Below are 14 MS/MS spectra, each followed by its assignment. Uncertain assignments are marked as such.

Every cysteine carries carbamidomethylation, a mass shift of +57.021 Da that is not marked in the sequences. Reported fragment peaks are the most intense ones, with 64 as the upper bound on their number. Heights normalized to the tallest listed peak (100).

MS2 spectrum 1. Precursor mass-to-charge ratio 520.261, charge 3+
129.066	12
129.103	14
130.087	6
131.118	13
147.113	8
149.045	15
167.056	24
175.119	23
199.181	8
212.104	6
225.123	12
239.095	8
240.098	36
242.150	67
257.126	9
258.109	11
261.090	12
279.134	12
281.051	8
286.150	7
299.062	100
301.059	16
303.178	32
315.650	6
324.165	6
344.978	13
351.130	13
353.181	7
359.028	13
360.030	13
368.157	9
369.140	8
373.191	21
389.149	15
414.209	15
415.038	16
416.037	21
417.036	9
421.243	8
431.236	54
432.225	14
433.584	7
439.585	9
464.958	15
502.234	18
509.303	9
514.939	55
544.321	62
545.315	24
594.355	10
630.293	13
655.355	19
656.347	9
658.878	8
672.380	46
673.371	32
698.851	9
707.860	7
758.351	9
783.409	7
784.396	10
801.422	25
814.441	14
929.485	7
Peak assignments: 175.119 (y1), 303.178 (y2), 431.236 (y3), 544.321 (y4), 672.380 (y5), 801.422 (y6), 929.485 (y7), 242.150 (b2), 373.191 (b3), 502.234 (b4), 630.293 (b5), 758.351 (b6), 286.150 (y2-17), 414.209 (y3-17), 655.355 (y5-17), 784.396 (y6-17), 225.123 (b2-17), 389.149 (internal QME)
What it could be:
* LQMEQQQ[+0.9840]QLQQR, moderate, 70%
* LQMEQQQQ[+0.9840]LQQR, very low, 30%
Localization is not certain.
Species: Homo sapiens; Measured neutral mass: 1557.761 Da

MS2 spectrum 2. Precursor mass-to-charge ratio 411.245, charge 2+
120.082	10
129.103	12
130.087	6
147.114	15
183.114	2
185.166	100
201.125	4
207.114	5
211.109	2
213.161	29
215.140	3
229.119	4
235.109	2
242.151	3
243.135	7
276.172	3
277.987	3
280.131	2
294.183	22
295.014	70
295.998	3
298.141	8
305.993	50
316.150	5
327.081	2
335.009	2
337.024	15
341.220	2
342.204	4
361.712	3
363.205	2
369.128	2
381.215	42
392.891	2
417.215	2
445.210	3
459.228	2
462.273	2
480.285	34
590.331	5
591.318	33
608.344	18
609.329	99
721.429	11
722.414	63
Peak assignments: 147.114 (y1), 294.183 (y2), 381.215 (y3), 480.285 (y4), 609.329 (y5), 722.414 (y6), 361.712 (y6(2+)), 213.161 (b2), 342.204 (b3), 129.103 (y1-18), 130.087 (y1-17), 276.172 (y2-18), 363.205 (y3-18), 462.273 (y4-18), 591.318 (y5-18), 185.166 (a2), 201.125 (internal Q[+0.9840]V-28), 207.114 (internal SF-28), 215.140 (internal LQ[+0.9840]-28), 229.119 (internal Q[+0.9840]V), 235.109 (internal SF), 243.135 (internal LQ[+0.9840]), 298.141 (internal Q[+0.9840]VS-18), 316.150 (internal Q[+0.9840]VS), 120.082 (F immonium)
What it could be:
* VLQ[+0.9840]VSFK, very high, 99%
Bonds covered: 6 of 6; Measured neutral mass: 820.475 Da; Order taken from the database: none

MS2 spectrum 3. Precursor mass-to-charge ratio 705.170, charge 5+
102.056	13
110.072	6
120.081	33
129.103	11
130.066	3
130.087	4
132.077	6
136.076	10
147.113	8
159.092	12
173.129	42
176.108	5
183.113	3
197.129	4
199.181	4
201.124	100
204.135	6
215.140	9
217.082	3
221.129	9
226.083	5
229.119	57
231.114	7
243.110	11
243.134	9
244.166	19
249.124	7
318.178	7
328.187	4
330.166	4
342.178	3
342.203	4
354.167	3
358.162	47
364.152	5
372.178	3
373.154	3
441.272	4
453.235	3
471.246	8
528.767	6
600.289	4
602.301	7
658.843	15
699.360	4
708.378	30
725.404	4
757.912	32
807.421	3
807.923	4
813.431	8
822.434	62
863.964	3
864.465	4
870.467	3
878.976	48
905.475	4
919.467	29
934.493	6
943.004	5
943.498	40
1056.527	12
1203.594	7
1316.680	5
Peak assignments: 147.113 (y1), 204.135 (y2), 318.178 (y3), 919.467 (y8), 1056.527 (y9), 528.767 (y9(2+)), 1203.594 (y10), 602.301 (y10(2+)), 1316.680 (y11), 658.843 (y11(2+)), 757.912 (y13(2+)), 822.434 (y14(2+)), 878.976 (y15(2+)), 943.498 (y16(2+)), 129.103 (y1-18), 130.087 (y1-17), 813.431 (y14-18(2+)), 870.467 (y15-17(2+)), 934.493 (y16-18(2+)), 102.056 (a1), 173.129 (internal SI-28), 183.113 (internal SI-18), 201.124 (internal SI), 215.140 (internal LE-28), 229.119 (internal DL), 243.134 (internal LE), 328.187 (internal EVV), 342.178 (internal NIN), 342.203 (internal IEV), 354.167 (internal EIE-18), 358.162 (internal DLE), 372.178 (internal EIE), 441.272 (internal IEVV), 471.246 (internal DLEI), 110.072 (H immonium), 120.081 (F immonium), 136.076 (Y immonium)
What it could be:
* EHSIKVSVGGEKRDLEIEVVLFHPNYNINGK as its M+1 isotope, high, 90%
Bonds covered: 11 of 30; Species: Homo sapiens; Measured neutral mass: 3520.814 Da (M+1 peak); Order taken from the database: E1-L15, P24-I28

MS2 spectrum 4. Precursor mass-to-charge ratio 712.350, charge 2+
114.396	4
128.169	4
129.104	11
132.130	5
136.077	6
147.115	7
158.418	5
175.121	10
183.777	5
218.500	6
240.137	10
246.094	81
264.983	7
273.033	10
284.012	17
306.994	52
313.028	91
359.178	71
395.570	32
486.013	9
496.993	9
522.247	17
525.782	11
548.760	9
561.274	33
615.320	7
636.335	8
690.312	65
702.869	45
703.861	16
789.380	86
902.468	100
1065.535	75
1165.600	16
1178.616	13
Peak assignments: 175.121 (y1), 561.274 (y4), 690.312 (y5), 789.380 (y6), 902.468 (y7), 1065.535 (y8), 1178.616 (y9), 246.094 (b2), 359.178 (b3), 522.247 (b4), 136.077 (Y immonium)
What it could be:
* MNLYLVEEEQR, very high, 99%
Bonds covered: 7 of 10; Species: Homo sapiens; Measured neutral mass: 1422.685 Da; Order taken from the database: M1-N2, E8-Q10

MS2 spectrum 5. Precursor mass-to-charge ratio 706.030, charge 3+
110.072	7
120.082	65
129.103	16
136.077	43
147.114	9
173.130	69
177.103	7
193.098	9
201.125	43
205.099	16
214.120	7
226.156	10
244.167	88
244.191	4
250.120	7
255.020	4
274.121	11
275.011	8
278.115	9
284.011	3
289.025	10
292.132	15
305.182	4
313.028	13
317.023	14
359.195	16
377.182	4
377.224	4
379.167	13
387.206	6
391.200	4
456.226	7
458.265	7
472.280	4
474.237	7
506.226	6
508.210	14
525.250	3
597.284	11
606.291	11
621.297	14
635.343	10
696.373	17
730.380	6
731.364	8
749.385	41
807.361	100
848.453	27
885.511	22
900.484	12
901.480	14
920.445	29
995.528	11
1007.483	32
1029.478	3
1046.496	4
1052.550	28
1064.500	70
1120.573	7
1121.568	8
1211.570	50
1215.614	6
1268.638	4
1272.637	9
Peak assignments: 147.114 (y1), 244.167 (y2), 359.195 (y3), 472.280 (y4), 635.343 (y5), 749.385 (y6), 848.453 (y7), 995.528 (y8), 1052.550 (y9), 1215.614 (y10), 1272.637 (y11), 458.265 (b4), 731.364 (b7), 901.480 (b9), 1121.568 (b11), 1268.638 (b12), 129.103 (y1-18), 226.156 (y2-18), 278.115 (internal GYG), 391.200 (internal NYI), 506.226 (internal NYID), 120.082 (F immonium), 136.077 (Y immonium)
What it could be:
* DKITGQ[+0.9840]SLGYGFVNYIDPK, high, 95%
Bonds covered: 13 of 18; Measured neutral mass: 2115.068 Da; Order taken from the database: D1-T4, G5-S7

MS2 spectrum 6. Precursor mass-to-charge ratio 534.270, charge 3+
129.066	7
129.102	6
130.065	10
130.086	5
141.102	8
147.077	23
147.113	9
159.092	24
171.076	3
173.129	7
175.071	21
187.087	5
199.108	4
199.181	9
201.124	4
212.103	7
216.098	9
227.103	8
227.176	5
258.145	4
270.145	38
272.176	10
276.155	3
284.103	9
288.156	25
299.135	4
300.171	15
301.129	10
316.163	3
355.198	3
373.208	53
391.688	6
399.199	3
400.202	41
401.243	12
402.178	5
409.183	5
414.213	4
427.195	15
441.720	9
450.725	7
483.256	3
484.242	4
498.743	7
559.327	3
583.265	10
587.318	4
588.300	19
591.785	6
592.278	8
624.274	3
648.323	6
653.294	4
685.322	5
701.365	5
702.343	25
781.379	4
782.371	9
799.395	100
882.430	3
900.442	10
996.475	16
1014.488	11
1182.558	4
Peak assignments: 147.113 (y1), 276.155 (y2), 373.208 (y3), 588.300 (y5), 702.343 (y6), 799.395 (y7), 400.202 (y7(2+)), 900.442 (y8), 450.725 (y8(2+)), 1014.488 (y9), 175.071 (b2), 288.156 (b3), 401.243 (b4), 587.318 (b5), 701.365 (b6), 129.102 (y1-18), 130.086 (y1-17), 258.145 (y2-18), 355.198 (y3-18), 483.256 (y4-18), 484.242 (y4-17), 685.322 (y6-17), 781.379 (y7-18), 782.371 (y7-17), 391.688 (y7-17(2+)), 441.720 (y8-18(2+)), 498.743 (y9-18(2+)), 1182.558 (y10-18), 591.785 (y10-18(2+)), 592.278 (y10-17(2+)), 648.323 (y11-18(2+)), 270.145 (b3-18), 882.430 (b8-17), 996.475 (b9-17), 147.077 (a2), 559.327 (a5), 173.129 (internal SI-28), 199.108 (internal TP), 199.181 (internal IL-28), 201.124 (internal SI), 212.103 (internal PN), 216.098 (internal NT), 227.103 (internal PE), 227.176 (internal IL), 272.176 (internal LW-28), 299.135 (internal PNS), 300.171 (internal LW), 301.129 (internal WN), 402.178 (internal WNT), 414.213 (internal LWN), 427.195 (internal NTPN), 653.294 (internal PNSQPE), 159.092 (W immonium)
What it could be:
* SSILWNTPNSQPEK, very high, 99%
Bonds covered: 11 of 13; Species: Homo sapiens; Measured neutral mass: 1599.788 Da; Order taken from the database: S10-Q11

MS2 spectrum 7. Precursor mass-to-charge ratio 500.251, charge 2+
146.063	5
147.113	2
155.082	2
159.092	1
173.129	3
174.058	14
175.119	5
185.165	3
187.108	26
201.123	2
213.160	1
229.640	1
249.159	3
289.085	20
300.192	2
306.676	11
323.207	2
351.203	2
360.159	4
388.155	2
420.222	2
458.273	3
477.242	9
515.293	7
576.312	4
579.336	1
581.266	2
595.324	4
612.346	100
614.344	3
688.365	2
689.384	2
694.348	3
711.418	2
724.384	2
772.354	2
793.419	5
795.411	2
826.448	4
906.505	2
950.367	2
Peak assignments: 175.119 (y1), 458.273 (y4), 229.640 (y4(2+)), 515.293 (y5), 612.346 (y6), 306.676 (y6(2+)), 711.418 (y7), 826.448 (y8), 174.058 (b1), 289.085 (b2), 388.155 (b3), 595.324 (y6-17), 146.063 (a1), 360.159 (a3), 155.082 (internal PG), 187.108 (internal VS), 351.203 (internal VPGP)
What it could be:
* [+42.0106]-MDVPGPVSR, very high, 99%
Bonds covered: 6 of 8; Species: Homo sapiens; Measured neutral mass: 998.487 Da; Order taken from the database: P6-S8

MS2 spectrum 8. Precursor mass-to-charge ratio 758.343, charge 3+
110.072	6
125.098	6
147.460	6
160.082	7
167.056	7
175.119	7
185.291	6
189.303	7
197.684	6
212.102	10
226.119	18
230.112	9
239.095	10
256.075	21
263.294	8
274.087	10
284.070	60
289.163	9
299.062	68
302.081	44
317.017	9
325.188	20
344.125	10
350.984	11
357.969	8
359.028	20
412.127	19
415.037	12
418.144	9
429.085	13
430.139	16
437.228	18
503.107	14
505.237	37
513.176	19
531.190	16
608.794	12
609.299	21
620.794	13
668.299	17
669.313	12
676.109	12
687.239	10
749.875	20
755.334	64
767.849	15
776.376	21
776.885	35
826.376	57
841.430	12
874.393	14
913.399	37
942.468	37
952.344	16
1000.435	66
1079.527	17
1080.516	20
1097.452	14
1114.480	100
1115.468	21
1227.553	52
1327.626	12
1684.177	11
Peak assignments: 175.119 (y1), 289.163 (y2), 505.237 (y4), 668.299 (y5), 755.334 (y6), 826.376 (y7), 913.399 (y8), 1000.435 (y9), 1114.480 (y10), 1227.553 (y11), 776.376 (y14(2+)), 1097.452 (y10-17), 430.139 (b4-17), 531.190 (b5-17), 212.102 (internal TQ-18), 226.119 (internal PQ), 230.112 (internal TQ), 325.188 (internal PQV)
What it could be:
* CGTQTSSPQVLNSSASYSENR, very high, 99%
Bonds covered: 11 of 20; Species: Homo sapiens; Measured neutral mass: 2272.007 Da; Order taken from the database: C1-S7, P8-V10, S18-E19

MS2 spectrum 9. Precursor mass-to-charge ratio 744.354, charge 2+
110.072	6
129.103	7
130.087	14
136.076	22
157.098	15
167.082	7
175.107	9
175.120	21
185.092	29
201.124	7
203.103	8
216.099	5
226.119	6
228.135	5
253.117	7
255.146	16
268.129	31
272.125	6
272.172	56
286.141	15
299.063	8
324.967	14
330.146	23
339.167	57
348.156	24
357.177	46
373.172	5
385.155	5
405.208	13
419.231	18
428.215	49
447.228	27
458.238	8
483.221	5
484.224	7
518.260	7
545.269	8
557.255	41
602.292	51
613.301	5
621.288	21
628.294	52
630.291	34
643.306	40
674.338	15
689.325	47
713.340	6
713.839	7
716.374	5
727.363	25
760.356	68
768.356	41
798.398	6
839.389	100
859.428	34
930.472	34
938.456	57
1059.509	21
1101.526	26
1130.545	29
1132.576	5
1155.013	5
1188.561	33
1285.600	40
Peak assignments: 175.120 (y1), 272.172 (y2), 458.238 (y4), 545.269 (y5), 602.292 (y6), 689.325 (y7), 760.356 (y8), 859.428 (y9), 930.472 (y10), 1059.509 (y11), 1130.545 (y12), 255.146 (y2-17), 557.255 (y12-17(2+)), 1285.600 (y14-17), 643.306 (y14-17(2+)), 216.099 (internal ASG), 272.125 (internal AAE), 373.172 (internal TAAE)
What it could be:
* [+43.0058]-AATAAEAVASGSGEPR, high, 90%
Bonds covered: 11 of 15; Species: Homo sapiens; Measured neutral mass: 1486.693 Da; Order taken from the database: A1-A4, G13-E14

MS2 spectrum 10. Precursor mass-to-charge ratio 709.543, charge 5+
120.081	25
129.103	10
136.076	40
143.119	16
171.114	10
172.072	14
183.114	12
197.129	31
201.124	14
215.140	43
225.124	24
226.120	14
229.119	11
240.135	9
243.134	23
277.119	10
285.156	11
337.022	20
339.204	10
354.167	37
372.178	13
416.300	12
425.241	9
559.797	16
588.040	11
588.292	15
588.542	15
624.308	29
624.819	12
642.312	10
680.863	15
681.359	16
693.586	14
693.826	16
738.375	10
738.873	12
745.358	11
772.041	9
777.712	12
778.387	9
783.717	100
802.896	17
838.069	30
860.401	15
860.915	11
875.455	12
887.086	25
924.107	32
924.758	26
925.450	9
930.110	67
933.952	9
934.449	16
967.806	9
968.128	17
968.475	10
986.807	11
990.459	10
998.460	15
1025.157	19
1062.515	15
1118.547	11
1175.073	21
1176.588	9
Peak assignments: 416.300 (y3), 875.455 (y7), 559.797 (y9(2+)), 624.308 (y10(2+)), 680.863 (y11(2+)), 738.375 (y12(2+)), 802.896 (y13(2+)), 860.401 (y14(2+)), 933.952 (y15(2+)), 998.460 (y16(2+)), 1062.515 (y17(2+)), 1175.073 (y19(2+)), 783.717 (y19(3+)), 838.069 (y20(3+)), 887.086 (y21(3+)), 930.110 (y22(3+)), 967.806 (y23(3+)), 986.807 (y24(3+)), 243.134 (b2), 372.178 (b3), 642.312 (b6), 225.124 (b2-18), 354.167 (b3-18), 215.140 (a2), 143.119 (internal GI-28), 171.114 (internal GI), 172.072 (internal NG), 201.124 (internal EV-28), 226.120 (internal PQ), 229.119 (internal EV), 277.119 (internal EF), 285.156 (internal NGI), 745.358 (internal PQKEFD), 120.081 (F immonium), 136.076 (Y immonium), 681.359 (y11(2+)+i), 738.873 (y12(2+)+i), 934.449 (y15(2+)+i)
What it could be:
* ELEVNGIEFYPQKEFDEDLEDKTENDKIR as its M+1 isotope, high, 85%
* other, very low, 15%
Bonds covered: 19 of 28; Species: Homo sapiens; Measured neutral mass: 3542.679 Da (M+1 peak); Order taken from the database: E1-L2, V4-N5, P11-Q12, D21-K22, T23-D26, K27-R29

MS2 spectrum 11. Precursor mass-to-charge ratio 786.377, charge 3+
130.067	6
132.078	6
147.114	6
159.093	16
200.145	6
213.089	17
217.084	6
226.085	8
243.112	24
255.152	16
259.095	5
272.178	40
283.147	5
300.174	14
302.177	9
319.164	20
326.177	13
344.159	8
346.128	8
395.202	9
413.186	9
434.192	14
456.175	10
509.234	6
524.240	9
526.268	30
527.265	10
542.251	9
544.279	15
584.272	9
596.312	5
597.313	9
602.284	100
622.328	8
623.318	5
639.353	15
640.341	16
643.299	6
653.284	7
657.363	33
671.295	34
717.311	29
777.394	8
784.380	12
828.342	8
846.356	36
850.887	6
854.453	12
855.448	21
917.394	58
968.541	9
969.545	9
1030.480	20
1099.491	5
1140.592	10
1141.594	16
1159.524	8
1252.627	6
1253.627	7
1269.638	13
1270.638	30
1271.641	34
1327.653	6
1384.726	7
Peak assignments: 147.114 (y1), 319.164 (y3), 434.192 (y4), 602.284 (y6), 717.311 (y7), 846.356 (y8), 917.394 (y9), 1030.480 (y10), 1159.524 (y11), 850.887 (y16(2+)), 243.112 (b2), 344.159 (b3), 544.279 (b5), 657.363 (b6), 1327.653 (b12), 584.272 (y6-18), 828.342 (y8-18), 226.085 (b2-17), 413.186 (b4-18), 526.268 (b5-18), 639.353 (b6-18), 640.341 (b6-17), 213.089 (internal PD), 217.084 (internal SE), 259.095 (internal EE), 302.177 (internal TSL), 326.177 (internal IPD), 346.128 (internal SEE), 456.175 (internal PADGD), 542.251 (internal PDLSE), 671.295 (internal PDLSEE)
What it could be:
* NQTSLIPDLSEELAEDPADGDK, very high, 99%
Bonds covered: 13 of 21; Species: Homo sapiens; Measured neutral mass: 2356.109 Da; Order taken from the database: N1-Q2, S4-L5, P7-E11, P17-A18, G20-D21

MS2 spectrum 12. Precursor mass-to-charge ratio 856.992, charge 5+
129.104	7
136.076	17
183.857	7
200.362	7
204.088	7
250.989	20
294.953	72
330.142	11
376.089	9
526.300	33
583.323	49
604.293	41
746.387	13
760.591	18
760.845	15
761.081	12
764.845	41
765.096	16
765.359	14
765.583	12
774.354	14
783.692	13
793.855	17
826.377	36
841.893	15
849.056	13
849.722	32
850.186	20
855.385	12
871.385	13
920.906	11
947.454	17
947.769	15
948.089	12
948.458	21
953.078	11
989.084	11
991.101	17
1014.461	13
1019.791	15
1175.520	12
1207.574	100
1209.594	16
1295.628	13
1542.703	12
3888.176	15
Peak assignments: 526.300 (y5), 583.323 (y6), 746.387 (y7), 947.454 (y9), 1207.574 (y11), 604.293 (y11(2+)), 129.104 (y1-18), 841.893 (b16-18(2+)), 330.142 (internal NQS), 136.076 (Y immonium), 948.458 (y9+i)
What it could be:
* QPHGGQQKPSYGSGYQSHQGQQQSYNQSPYSNYGPPQGK as its M+1 isotope, very low, 35%
* other, moderate, 65%
Measured neutral mass: 4279.924 Da (M+1 peak)

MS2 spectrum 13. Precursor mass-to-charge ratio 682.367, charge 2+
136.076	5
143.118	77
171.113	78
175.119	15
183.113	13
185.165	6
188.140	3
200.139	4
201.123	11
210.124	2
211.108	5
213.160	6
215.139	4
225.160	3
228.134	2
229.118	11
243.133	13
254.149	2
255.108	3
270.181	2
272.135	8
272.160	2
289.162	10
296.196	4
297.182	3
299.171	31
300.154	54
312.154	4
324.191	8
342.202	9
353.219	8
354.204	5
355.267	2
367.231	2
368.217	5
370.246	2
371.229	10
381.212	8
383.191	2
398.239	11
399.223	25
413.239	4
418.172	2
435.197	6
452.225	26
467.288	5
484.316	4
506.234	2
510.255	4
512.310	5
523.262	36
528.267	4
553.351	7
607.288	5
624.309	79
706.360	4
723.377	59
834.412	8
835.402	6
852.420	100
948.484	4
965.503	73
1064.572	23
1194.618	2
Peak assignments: 175.119 (y1), 289.162 (y2), 452.225 (y3), 523.262 (y4), 624.309 (y5), 723.377 (y6), 852.420 (y7), 965.503 (y8), 1064.572 (y9), 171.113 (b2), 300.154 (b3), 399.223 (b4), 512.310 (b5), 272.135 (y2-17), 435.197 (y3-17), 506.234 (y4-17), 607.288 (y5-17), 834.412 (y7-18), 948.484 (y8-17), 381.212 (b4-18), 143.118 (a2), 272.160 (a3), 371.229 (a4), 484.316 (a5), 183.113 (internal VT-18), 185.165 (internal VI-28), 201.123 (internal VT), 213.160 (internal VI), 215.139 (internal LQ[+0.9840]-28), 229.118 (internal Q[+0.9840]V), 243.133 (internal LQ[+0.9840]), 342.202 (internal LQ[+0.9840]V), 136.076 (Y immonium)
What it could be:
* GLQ[+0.9840]VIEVTAYNR, high, 90%
Bonds covered: 10 of 11; Species: Homo sapiens; Measured neutral mass: 1362.719 Da; Order taken from the database: G1-L2

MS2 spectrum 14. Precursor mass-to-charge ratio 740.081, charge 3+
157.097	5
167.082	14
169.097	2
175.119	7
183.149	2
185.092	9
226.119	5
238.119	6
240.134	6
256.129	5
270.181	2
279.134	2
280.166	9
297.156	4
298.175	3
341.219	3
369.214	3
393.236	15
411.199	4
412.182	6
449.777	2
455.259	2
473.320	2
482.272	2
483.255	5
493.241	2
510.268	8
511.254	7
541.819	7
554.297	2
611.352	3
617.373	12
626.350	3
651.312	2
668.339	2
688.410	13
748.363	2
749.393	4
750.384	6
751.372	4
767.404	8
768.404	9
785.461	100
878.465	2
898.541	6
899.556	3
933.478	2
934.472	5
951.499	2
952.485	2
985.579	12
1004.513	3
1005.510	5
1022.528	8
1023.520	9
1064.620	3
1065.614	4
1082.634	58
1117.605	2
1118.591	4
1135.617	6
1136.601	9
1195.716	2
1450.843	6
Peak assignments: 175.119 (y1), 473.320 (y4), 617.373 (y6), 688.410 (y7), 785.461 (y8), 393.236 (y8(2+)), 898.541 (y9), 449.777 (y9(2+)), 985.579 (y10), 1082.634 (y11), 541.819 (y11(2+)), 1195.716 (y12), 1450.843 (y15), 483.255 (b4), 554.297 (b5), 668.339 (b6), 767.404 (b7), 1022.528 (b10), 1135.617 (b11), 1064.620 (y11-18), 1065.614 (y11-17), 240.134 (b2-18), 169.097 (b3-18(2+)), 651.312 (b6-17), 749.393 (b7-18), 750.384 (b7-17), 933.478 (b9-18), 934.472 (b9-17), 1004.513 (b10-18), 1005.510 (b10-17), 1117.605 (b11-18), 1118.591 (b11-17), 455.259 (a4), 157.097 (internal PS-28), 167.082 (internal PS-18), 185.092 (internal PS), 226.119 (internal PQ), 238.119 (internal PSA-18), 256.129 (internal PSA), 280.166 (internal LPS-18), 297.156 (internal PQA), 298.175 (internal LPS), 369.214 (internal PSAL), 411.199 (internal PQAN), 510.268 (internal PQANV), 768.404 (b7+i)
What it could be:
* EKPQANVPSALPSLPAGSGLKR as its M+1 isotope, high, 90%
Bonds covered: 13 of 21; Species: Homo sapiens; Measured neutral mass: 2217.221 Da (M+1 peak); Order taken from the database: E1-Q4, P8-A10, G17-S18, G19-K21

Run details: Biological source: Homo sapiens. The proteins had been digested by trypsin. The fragments were produced by HCD.